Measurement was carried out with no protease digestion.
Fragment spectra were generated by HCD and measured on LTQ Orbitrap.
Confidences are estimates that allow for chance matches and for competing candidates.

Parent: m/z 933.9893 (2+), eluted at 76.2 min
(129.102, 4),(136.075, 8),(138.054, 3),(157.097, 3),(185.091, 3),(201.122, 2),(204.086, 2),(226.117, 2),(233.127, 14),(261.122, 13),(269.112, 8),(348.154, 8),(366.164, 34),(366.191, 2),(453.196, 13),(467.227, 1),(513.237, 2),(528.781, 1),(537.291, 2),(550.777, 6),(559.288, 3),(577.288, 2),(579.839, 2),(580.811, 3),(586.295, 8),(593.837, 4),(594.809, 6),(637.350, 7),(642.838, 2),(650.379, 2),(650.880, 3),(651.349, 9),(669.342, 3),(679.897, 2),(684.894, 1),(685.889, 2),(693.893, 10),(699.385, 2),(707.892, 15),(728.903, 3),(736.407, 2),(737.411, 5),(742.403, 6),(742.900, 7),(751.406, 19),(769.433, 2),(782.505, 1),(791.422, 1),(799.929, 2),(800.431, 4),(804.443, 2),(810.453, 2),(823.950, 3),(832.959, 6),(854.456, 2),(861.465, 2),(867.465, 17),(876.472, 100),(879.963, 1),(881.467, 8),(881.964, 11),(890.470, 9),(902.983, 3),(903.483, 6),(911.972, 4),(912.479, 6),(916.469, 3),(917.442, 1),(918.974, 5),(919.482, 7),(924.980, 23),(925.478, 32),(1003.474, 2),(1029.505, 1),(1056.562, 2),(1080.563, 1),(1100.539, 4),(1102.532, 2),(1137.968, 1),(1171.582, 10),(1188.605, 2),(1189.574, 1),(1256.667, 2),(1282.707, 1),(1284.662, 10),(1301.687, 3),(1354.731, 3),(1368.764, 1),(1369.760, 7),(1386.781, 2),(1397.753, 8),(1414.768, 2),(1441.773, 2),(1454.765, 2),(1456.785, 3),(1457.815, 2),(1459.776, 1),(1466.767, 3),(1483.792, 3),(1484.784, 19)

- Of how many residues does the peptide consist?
  Peptide length = 17 residues.

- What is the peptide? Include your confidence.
  1) DSGPRRYTIAALLSPYS: 99%

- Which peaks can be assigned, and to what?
  876.472 -> y_16(2+), 366.164 -> y_3, 925.478 -> p-NH3(2+), 924.980 -> p-H2O(2+), 751.406 -> b_14(2+), 1484.784 -> b_14-NH3, 867.465 -> y_16-H2O(2+), 707.892 -> b_13(2+), 233.127 -> internal-PY-CO, 261.122 -> internal-PY, 453.196 -> y_4, 881.964 -> b_16(2+) 13C, 1171.582 -> b_11-NH3, 1284.662 -> b_12-NH3, 651.349 -> b_12(2+), 1397.753 -> b_13-NH3, 269.112 -> y_2, 881.467 -> b_16(2+), 586.295 -> b_11-NH3(2+), 136.075 -> imm. Y, 348.154 -> y_3-H2O, 742.900 -> b_14-NH3(2+), 832.959 -> y_15(2+), 742.403 -> b_14-H2O(2+), 550.777 -> b_10-NH3(2+), 594.809 -> b_11(2+), 1100.539 -> b_10-NH3, 1354.731 -> y_12, 185.091 -> internal-SP, 559.288 -> b_10(2+), 1483.792 -> b_14-H2O, 823.950 -> y_15-H2O(2+), 1301.687 -> b_12, 669.342 -> b_6, 157.097 -> internal-SP-CO, 1386.781 -> a_13, 699.385 -> b_13-NH3(2+), 642.838 -> b_12-NH3(2+), 1414.768 -> b_13, 804.443 -> y_14(2+), 1188.605 -> b_11, 799.929 -> b_15(2+), 513.237 -> b_5, 201.122 -> internal-LS, 467.227 -> b_8(2+), 791.422 -> b_15-NH3(2+), 1029.505 -> b_9-NH3

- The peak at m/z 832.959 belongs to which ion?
  m/z 832.959 represents y_15(2+), namely the last 15 residues (GPRRYTIAALLSPYS), charge 2+.